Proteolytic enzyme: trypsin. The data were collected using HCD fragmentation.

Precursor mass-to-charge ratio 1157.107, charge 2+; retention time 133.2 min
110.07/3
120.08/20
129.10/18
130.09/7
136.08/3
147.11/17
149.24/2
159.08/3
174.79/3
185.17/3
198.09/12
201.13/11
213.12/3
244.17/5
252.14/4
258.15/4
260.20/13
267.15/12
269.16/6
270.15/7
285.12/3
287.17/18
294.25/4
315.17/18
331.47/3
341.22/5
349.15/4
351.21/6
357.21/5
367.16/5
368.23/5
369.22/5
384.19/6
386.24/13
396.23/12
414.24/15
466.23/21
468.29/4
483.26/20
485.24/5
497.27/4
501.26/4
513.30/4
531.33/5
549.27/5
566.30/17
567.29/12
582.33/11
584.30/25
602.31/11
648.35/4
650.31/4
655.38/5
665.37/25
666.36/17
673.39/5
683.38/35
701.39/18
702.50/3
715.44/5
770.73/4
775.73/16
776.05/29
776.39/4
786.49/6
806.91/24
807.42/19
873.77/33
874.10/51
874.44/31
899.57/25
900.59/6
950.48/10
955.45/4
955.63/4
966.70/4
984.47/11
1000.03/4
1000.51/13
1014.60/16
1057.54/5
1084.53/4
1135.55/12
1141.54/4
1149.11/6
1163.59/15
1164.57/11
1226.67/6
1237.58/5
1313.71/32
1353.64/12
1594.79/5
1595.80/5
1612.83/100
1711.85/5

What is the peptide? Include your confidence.
GTGVVTSVPSDSPDDIAALRDLK (0.99)

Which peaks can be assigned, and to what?
1612.83: y15 | 683.38: b8-H2O | 1313.71: y12 | 899.57: y8 | 584.30: b7-H2O | 806.91: y15++ | 129.10: y1-H2O | 701.39: b8 | 315.17: b4 | 287.17: a4 | 147.11: y1 | 1014.60: y9 | 414.24: b5 | 386.24: a5 | 260.20: y2 | 1000.51: b11 | 198.09: b3-H2O | 396.23: b5-H2O | 602.31: b7 | 201.13: int VT | 950.48: y18++ | 130.09: y1-NH3 | 786.49: y7 | 1226.67: y11 | 531.33: y4 | 357.21: y3-H2O | 1595.80: y15-NH3 | 673.39: a8 | 715.44: y6 | 1594.79: y15-H2O | 648.35: y12-H2O++ | 258.15: int TGV | 497.27: b6-H2O | 1000.03: y19++ | 159.08: b2

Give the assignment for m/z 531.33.
m/z: 531.33 | Ion: y4 | Description: the last 4 residues (RDLK), charge 1+